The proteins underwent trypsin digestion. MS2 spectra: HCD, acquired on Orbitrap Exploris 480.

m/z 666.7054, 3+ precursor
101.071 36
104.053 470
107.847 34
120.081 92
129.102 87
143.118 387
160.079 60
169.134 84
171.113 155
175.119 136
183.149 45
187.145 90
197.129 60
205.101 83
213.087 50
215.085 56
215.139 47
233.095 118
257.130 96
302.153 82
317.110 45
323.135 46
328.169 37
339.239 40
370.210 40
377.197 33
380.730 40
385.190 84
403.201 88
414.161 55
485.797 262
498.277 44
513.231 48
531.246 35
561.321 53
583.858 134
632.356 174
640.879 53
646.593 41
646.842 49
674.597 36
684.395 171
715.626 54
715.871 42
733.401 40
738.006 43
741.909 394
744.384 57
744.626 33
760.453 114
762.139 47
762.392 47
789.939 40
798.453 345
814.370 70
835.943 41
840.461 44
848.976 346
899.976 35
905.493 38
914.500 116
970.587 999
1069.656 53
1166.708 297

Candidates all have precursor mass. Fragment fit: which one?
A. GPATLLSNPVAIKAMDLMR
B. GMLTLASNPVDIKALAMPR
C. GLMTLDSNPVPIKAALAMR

GLMTLDSNPVPIKAALAMR, candidate C.

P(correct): 0.99
Marked peaks: 175.119 is y1 | 377.197 is y3 | 561.321 is y5 | 632.356 is y6 | 760.453 is y7 | 380.730 is y7++ | 970.587 is y9 | 485.797 is y9++ | 1069.656 is y10 | 1166.708 is y11 | 583.858 is y11++ | 640.879 is y12++ | 684.395 is y13++ | 741.909 is y14++ | 798.453 is y15++ | 848.976 is y16++ | 914.500 is y17++ | 171.113 is b2 | 302.153 is b3 | 403.201 is b4 | 733.401 is y14-NH3++ | 789.939 is y15-NH3++ | 840.461 is y16-NH3++ | 905.493 is y17-H2O++ | 385.190 is b4-H2O | 498.277 is b5-H2O | 814.370 is b8-H2O | 143.118 is a2 | 169.134 is int(PV-CO) | 187.145 is int(TL-CO) | 197.129 is int(PV) | 205.101 is int(MT-CO) | 215.085 is int(MT-H2O) | 215.139 is int(TL) | 233.095 is int(MT) | 317.110 is int(DSN) | 339.239 is int(PIK) | 414.161 is int(DSNP) | 104.053 is immonium M